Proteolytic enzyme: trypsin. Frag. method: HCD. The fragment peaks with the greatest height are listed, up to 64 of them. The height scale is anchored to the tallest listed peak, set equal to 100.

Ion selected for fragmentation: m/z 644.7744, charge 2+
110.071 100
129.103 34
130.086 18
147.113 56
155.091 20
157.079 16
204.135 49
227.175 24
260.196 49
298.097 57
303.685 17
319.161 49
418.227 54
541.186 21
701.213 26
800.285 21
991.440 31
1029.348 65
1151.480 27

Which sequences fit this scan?
HC(cam)ENC(cam)VNDIK [secure]

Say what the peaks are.
147.11: y1
260.20: y2
991.44: y8
1151.48: y9
298.10: b2
541.19: b4
701.21: b5
800.29: b6
1029.35: b8
129.10: y1-H2O
130.09: y1-NH3
110.07: imm. H

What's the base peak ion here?
The signal at m/z 110.071 corresponds to imm. H, namely the immonium ion of histidine.